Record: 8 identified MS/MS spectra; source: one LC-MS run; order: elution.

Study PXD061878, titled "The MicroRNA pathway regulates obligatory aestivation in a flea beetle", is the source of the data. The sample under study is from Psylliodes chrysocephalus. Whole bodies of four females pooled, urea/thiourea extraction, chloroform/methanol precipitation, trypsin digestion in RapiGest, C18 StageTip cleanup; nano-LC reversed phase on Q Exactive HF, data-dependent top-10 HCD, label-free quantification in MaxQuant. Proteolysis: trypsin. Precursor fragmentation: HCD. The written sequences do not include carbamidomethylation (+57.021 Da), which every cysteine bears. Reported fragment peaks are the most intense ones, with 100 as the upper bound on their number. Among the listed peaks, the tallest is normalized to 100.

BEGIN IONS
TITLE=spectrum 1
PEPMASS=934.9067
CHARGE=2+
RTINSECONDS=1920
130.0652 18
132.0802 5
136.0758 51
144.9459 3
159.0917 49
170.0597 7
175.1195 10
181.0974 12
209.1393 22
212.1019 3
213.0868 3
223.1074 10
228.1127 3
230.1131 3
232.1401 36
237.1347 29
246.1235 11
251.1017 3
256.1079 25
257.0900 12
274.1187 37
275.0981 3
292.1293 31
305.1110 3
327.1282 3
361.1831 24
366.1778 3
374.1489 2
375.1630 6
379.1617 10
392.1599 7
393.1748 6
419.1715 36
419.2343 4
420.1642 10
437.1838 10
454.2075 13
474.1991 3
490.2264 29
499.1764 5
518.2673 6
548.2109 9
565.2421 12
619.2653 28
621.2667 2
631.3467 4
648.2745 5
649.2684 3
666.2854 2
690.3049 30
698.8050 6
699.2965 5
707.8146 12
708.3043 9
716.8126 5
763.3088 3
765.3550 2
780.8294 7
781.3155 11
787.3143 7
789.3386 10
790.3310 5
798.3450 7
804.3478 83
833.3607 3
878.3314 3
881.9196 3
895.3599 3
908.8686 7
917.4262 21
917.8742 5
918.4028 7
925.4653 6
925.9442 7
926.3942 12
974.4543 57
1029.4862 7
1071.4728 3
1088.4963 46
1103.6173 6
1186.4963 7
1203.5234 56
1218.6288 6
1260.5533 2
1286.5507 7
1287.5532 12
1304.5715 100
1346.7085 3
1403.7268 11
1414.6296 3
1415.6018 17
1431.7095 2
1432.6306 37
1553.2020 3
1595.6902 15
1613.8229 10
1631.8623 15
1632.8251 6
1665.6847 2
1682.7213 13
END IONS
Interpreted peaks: 175.1195 is y1 +R; 232.1401 is y2 +G; 361.1831 is y3 +E; 490.2264 is y4 +E; 619.2653 is y5 +E; 690.3049 is y6 +A; 804.3478 is y7 +N; 917.4262 is y8 +I; 974.4543 is y9 +G; 1088.4963 is y10 +N; 1203.5234 is y11 +D; 1304.5715 is y12 +T; 1432.6306 is y13 +Q; 716.8126 is y13^2; 1595.6902 is y14 +Y; 798.3450 is y14^2; 1682.7213 is y15 +S; 274.1187 is b2 +WS; 437.1838 is b3 +Y; 565.2421 is b4 +Q; 666.2854 is b5 +T; 781.3155 is b6 +D; 895.3599 is b7 +N; 787.3143 is y7-17; 1071.4728 is y10-17; 1186.4963 is y11-17; 1286.5507 is y12-18; 1287.5532 is y12-17; 1414.6296 is y13-18; 1415.6018 is y13-17; 707.8146 is y13-18^2; 708.3043 is y13-17^2; 789.3386 is y14-18^2; 1665.6847 is y15-17; 833.3607 is y15-17^2; 256.1079 is b2-18; 419.1715 is b3-18; 548.2109 is b4-17; 648.2745 is b5-18; 649.2684 is b5-17; 763.3088 is b6-18; 878.3314 is b7-17; 246.1235 is a2; 926.3942 is precursor-17^2; 212.1019 is int QT-18; 223.1074 is int SY-28; 230.1131 is int QT; 251.1017 is int SY; 292.1293 is int YQ; 375.1630 is int YQT-18; 379.1617 is int SYQ; 393.1748 is int YQT; 136.0758 is Y immonium; 159.0917 is W immonium
Putative IDs:
1. WSYQTDNGINAEEEGR | 99%
Monoisotopic mass: 1867.7973 Da
Precursor mass error: +0.8 ppm
Share of listed intensity explained: 77%
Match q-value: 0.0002
Source protein: Uncharacterized protein (PSYICH_LOCUS6057, A0A9P0CRV6)

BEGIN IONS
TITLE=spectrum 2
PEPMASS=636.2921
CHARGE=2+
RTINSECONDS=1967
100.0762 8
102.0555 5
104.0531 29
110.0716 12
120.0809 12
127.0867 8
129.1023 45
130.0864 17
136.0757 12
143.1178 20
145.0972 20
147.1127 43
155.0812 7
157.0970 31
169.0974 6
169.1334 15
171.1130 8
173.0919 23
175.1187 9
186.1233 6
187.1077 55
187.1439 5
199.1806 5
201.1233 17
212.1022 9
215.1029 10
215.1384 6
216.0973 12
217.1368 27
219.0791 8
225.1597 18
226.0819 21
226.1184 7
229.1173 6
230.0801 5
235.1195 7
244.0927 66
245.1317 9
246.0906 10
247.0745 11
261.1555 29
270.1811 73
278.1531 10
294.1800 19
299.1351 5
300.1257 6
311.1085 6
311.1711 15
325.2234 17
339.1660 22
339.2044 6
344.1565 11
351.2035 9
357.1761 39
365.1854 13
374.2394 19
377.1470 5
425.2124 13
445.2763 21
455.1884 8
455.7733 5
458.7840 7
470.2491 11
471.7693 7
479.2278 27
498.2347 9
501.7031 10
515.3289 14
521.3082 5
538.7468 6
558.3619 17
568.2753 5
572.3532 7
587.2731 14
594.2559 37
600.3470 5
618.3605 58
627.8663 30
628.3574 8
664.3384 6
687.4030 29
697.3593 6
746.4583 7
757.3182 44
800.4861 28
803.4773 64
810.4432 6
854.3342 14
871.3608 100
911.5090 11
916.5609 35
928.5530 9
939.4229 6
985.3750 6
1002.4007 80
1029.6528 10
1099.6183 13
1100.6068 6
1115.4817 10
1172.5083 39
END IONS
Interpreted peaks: 147.1127 is y1 +K; 278.1531 is y2 +M; 365.1854 is y3 +S; 479.2278 is y4 +N; 594.2559 is y5 +D; 757.3182 is y6 +Y; 871.3608 is y7 +N; 1002.4007 is y8 +M; 501.7031 is y8^2; 1115.4817 is y9 +L; 1172.5083 is y10 +G; 157.0970 is b2 +VG; 270.1811 is b3 +L; 130.0864 is y1-17; 854.3342 is y7-17; 985.3750 is y8-17; 498.2347 is b5-17; 129.1023 is a2; 104.0531 is M immonium; 136.0757 is Y immonium
Putative IDs:
1. VGLMNYDNSMK | 99%
Monoisotopic mass: 1270.5686 Da
Precursor mass error: +0.8 ppm
Share of listed intensity explained: 36%
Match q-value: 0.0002
Source protein: Uncharacterized protein (PSYICH_LOCUS7784, A0A9P0GAI8)

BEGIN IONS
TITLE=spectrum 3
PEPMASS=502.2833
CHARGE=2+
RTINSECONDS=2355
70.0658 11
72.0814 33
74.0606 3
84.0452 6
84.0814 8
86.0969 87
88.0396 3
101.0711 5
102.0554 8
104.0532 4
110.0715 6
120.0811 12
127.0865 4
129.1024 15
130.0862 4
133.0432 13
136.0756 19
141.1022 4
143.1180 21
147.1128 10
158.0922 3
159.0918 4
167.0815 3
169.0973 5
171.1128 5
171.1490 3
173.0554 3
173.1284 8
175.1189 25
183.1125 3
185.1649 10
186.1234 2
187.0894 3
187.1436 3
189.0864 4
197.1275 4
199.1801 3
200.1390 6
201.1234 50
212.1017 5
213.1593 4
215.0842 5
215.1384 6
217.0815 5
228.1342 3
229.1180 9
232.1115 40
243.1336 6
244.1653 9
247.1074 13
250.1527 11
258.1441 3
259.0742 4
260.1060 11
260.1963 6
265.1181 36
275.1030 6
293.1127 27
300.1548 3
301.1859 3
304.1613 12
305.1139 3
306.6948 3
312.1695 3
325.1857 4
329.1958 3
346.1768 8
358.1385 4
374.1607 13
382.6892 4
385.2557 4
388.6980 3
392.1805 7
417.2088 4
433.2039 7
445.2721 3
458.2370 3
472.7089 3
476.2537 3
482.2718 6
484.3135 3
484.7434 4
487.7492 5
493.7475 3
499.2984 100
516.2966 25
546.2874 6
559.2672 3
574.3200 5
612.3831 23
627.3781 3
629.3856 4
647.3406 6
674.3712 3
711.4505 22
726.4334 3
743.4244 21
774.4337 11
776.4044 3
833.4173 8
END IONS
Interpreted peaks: 175.1189 is y1 +R; 499.2984 is y4 +PNL; 250.1527 is y4^2; 612.3831 is y5 +I; 306.6948 is y5^2; 711.4505 is y6 +V; 293.1127 is b2 +EY; 392.1805 is b3 +V; 158.0922 is y1-17; 482.2718 is y4-17; 275.1030 is b2-18; 102.0554 is a1; 265.1181 is a2; 185.1649 is int VI-28; 200.1390 is int NL-28; 212.1017 is int PN; 213.1593 is int VI; 228.1342 is int NL; 325.1857 is int IPN; 70.0658 is P immonium; 72.0814 is V immonium; 84.0452 is E-18 immonium; 86.0969 is L/I immonium; 136.0756 is Y immonium
Putative IDs:
1. EYVIPNLR | 95%
Monoisotopic mass: 1002.5498 Da
Precursor mass error: +2.2 ppm
Share of listed intensity explained: 47%
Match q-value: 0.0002
Source protein: PROP1-like PPR domain-containing protein (PSYICH_LOCUS3063, A0A9P0CKM2)

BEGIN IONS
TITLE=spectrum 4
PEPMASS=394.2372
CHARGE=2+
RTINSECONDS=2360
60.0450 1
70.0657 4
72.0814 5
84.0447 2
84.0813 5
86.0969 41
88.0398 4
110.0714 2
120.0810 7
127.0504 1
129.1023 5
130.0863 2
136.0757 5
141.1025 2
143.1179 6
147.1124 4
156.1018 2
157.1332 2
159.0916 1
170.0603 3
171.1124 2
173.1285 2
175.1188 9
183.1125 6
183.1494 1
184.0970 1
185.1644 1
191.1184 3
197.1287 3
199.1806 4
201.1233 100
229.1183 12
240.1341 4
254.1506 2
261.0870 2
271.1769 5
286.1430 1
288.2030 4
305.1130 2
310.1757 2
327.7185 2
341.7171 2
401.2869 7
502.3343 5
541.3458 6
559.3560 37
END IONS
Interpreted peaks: 175.1188 is y1 +R; 288.2030 is y2 +I; 401.2869 is y3 +L; 502.3343 is y4 +T; 559.3560 is y5 +G; 229.1183 is b2 +DL; 286.1430 is b3 +G; 271.1769 is y2-17; 541.3458 is y5-18; 327.7185 is y6-18^2; 88.0398 is a1; 201.1233 is a2; 143.1179 is int LG-28; 171.1124 is int LG; 86.0969 is L/I immonium
Putative IDs:
1. DLGTLIR | 95%
Monoisotopic mass: 786.4600 Da
Precursor mass error: -0.1 ppm
Share of listed intensity explained: 72%
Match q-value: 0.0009
Source protein: EF-hand domain-containing protein (PSYICH_LOCUS11575, A0A9P0GHW3)

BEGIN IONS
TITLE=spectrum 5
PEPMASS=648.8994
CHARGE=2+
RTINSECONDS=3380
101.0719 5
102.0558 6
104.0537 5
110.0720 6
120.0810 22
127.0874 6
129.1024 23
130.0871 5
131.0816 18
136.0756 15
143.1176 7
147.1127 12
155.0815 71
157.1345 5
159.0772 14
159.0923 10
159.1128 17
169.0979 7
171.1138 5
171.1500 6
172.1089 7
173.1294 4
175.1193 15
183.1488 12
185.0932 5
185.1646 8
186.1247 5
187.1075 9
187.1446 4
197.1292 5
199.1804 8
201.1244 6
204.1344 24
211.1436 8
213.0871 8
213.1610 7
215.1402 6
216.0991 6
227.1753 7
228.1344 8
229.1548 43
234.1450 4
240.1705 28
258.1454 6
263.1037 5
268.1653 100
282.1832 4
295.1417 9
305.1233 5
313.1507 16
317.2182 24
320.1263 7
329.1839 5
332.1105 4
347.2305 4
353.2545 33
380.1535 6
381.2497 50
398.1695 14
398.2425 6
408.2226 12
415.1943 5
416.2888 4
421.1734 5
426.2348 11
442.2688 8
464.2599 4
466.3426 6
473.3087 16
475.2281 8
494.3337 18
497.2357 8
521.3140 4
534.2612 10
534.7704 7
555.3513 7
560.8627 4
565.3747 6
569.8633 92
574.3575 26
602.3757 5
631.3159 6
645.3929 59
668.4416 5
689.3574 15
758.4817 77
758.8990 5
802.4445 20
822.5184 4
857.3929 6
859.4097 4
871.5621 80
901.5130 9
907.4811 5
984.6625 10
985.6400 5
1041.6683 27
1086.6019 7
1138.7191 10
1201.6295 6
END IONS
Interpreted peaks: 147.1127 is y1 +K; 204.1344 is y2 +G; 317.2182 is y3 +L; 416.2888 is y4 +V; 473.3087 is y5 +G; 574.3575 is y6 +T; 645.3929 is y7 +A; 758.4817 is y8 +I; 871.5621 is y9 +I; 1041.6683 is y11 +GI; 1138.7191 is y12 +P; 569.8633 is y12^2; 159.0772 is b2 +SA; 313.1507 is b4 +PG; 426.2348 is b5 +I; 129.1024 is y1-18; 130.0871 is y1-17; 186.1247 is y2-18; 187.1075 is y2-17; 560.8627 is y12-18^2; 295.1417 is b4-18; 408.2226 is b5-18; 521.3140 is b6-18; 131.0816 is a2; 228.1344 is a3; 398.2425 is a5; 127.0874 is int PG-28; 143.1176 is int GI-28; 155.0815 is int PG; 169.0979 is int AP; 171.1138 is int GI; 185.1646 is int VL-28; 199.1804 is int II-28; 213.1610 is int VL; 227.1753 is int II; 258.1454 is int TGV; 268.1653 is int PGI; 329.1839 is int ATGV; 381.2497 is int PGII; 494.3337 is int PGIII; 565.3747 is int PGIIIA
Putative IDs:
1. SAPGIIIATGVLGK | 99%
Monoisotopic mass: 1295.7813 Da
Precursor mass error: +2.3 ppm
Share of listed intensity explained: 64%
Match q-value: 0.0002
Source protein: Sortilin-related receptor (PSYICH_LOCUS3696, A0A9P0CM53)

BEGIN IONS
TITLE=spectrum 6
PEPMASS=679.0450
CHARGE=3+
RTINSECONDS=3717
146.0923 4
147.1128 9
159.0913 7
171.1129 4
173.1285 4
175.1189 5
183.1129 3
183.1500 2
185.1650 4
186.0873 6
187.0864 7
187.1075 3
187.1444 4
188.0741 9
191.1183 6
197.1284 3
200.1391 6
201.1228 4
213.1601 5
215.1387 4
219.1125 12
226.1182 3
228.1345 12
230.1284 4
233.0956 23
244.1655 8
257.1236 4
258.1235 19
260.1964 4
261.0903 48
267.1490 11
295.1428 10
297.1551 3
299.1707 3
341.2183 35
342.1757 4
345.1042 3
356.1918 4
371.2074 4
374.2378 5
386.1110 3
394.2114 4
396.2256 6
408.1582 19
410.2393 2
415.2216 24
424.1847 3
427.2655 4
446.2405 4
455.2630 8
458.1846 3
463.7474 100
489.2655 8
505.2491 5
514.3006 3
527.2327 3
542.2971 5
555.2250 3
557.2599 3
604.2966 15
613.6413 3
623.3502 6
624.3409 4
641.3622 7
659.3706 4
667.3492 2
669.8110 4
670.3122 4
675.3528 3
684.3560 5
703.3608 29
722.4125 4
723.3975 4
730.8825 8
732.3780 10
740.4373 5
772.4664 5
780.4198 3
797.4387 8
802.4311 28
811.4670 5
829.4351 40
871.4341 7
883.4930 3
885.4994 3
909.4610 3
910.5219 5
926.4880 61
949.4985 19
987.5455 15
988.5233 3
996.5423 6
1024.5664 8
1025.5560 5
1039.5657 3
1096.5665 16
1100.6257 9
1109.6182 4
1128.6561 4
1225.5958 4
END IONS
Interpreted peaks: 175.1189 is y1 +R; 505.2491 is y4 +AQM; 675.3528 is y6 +AV; 732.3780 is y7 +G; 829.4351 is y8 +P; 415.2216 is y8^2; 926.4880 is y9 +P; 463.7474 is y9^2; 1039.5657 is y10 +L; 228.1345 is b3 +AGV; 342.1757 is b4 +N; 455.2630 is b5 +I; 542.2971 is b6 +S; 641.3622 is b7 +V; 740.4373 is b8 +V; 811.4670 is b9 +A; 996.5423 is b11 +GQ; 1109.6182 is b12 +L; 909.4610 is y9-17; 623.3502 is b7-18; 624.3409 is b7-17; 722.4125 is b8-18; 723.3975 is b8-17; 200.1391 is a3; 427.2655 is a5; 514.3006 is a6; 226.1182 is int PGA; 257.1236 is int AGQ; 299.1707 is int GQL; 356.1918 is int VAGQ; 396.2256 is int GQLP
Putative IDs:
1. AGVNISVVAGQLPPGAVAQMR | 99%
Monoisotopic mass: 2034.1044 Da
Precursor mass error: +4.3 ppm
Share of listed intensity explained: 40%
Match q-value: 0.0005
Source protein: coproporphyrinogen oxidase (PSYICH_LOCUS5007, A0A9P0CPK1)

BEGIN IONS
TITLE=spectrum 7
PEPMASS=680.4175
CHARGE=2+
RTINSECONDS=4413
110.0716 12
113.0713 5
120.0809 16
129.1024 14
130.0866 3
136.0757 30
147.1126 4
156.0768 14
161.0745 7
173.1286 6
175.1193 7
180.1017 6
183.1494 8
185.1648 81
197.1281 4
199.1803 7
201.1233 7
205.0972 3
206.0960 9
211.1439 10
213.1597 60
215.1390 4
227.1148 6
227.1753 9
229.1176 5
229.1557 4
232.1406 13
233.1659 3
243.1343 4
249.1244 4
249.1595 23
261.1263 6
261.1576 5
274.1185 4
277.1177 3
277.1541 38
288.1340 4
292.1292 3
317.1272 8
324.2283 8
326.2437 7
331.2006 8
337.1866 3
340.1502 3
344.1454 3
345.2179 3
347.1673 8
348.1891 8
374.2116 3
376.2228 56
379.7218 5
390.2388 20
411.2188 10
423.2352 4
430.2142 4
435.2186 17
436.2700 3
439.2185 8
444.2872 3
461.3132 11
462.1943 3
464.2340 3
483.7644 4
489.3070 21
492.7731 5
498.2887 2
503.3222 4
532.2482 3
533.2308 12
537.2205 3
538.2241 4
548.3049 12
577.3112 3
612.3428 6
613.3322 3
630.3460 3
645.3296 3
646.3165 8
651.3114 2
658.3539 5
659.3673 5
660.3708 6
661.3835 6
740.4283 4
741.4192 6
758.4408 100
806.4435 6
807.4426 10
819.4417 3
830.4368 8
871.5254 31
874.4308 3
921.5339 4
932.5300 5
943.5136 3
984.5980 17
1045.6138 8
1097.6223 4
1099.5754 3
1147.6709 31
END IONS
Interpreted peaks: 147.1126 is y1 +K; 261.1576 is y2 +N; 348.1891 is y3 +S; 435.2186 is y4 +S; 548.3049 is y5 +L; 661.3835 is y6 +L; 331.2006 is y6^2; 758.4408 is y7 +P; 379.7218 is y7^2; 871.5254 is y8 +L; 436.2700 is y8^2; 984.5980 is y9 +L; 1147.6709 is y10 +Y; 213.1597 is b2 +VI; 376.2228 is b3 +Y; 489.3070 is b4 +L; 129.1024 is y1-18; 130.0866 is y1-17; 740.4283 is y7-18; 741.4192 is y7-17; 185.1648 is a2; 461.3132 is a4; 173.1286 is int LS-28; 183.1494 is int LP-28; 199.1803 is int LL-28; 201.1233 is int LS; 211.1439 is int LP; 227.1753 is int LL; 249.1595 is int IY-28; 277.1541 is int IY; 324.2283 is int LLP; 390.2388 is int IYL; 498.2887 is int PLLSS; 503.3222 is int IYLL; 136.0757 is Y immonium
Putative IDs:
1. VIYLLPLLSSNK | 99%
Monoisotopic mass: 1358.8173 Da
Precursor mass error: +2.3 ppm
Share of listed intensity explained: 66%
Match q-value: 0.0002
Source protein: Phosrestin-2 (PSYICH_LOCUS13388, A0A9P0D3Z7)

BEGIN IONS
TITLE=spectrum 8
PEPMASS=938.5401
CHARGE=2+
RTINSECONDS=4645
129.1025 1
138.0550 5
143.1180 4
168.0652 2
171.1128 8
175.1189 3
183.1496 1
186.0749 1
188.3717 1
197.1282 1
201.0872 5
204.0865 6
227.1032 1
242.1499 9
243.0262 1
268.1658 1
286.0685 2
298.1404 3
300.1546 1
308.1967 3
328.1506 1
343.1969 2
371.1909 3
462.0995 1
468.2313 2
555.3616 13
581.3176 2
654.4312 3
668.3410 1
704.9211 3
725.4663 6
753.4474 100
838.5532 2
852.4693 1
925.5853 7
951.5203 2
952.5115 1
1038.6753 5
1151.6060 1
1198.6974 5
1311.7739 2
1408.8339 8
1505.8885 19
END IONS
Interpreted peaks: 175.1189 is y1 +R; 555.3616 is y5; 654.4312 is y6 +V; 725.4663 is y7 +A; 838.5532 is y8 +I; 925.5853 is y9 +S; 1038.6753 is y10 +L; 1198.6974 is y11 +C; 1311.7739 is y12 +L; 1408.8339 is y13 +P; 704.9211 is y13^2; 1505.8885 is y14 +P; 753.4474 is y14^2; 171.1128 is b2 +AV; 242.1499 is b3 +A; 371.1909 is b4 +E; 1151.6060 is b11; 143.1180 is a2; 343.1969 is a4; 197.1282 is int VP; 201.0872 is int AE; 227.1032 is int EP; 268.1658 is int AVP; 298.1404 is int AEP; 300.1546 is int VAE; 308.1967 is int PPL; 468.2313 is int PPLC; 668.3410 is int PPLCLS
Putative IDs:
1. AVAEPPLCLSIAVPLAVR | 99%
Monoisotopic mass: 1875.0652 Da
Precursor mass error: +0.2 ppm
Share of listed intensity explained: 88%
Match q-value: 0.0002
Source protein: Indole-3-acetaldehyde oxidase (PSYICH_LOCUS11867, A0A9P0GDF5)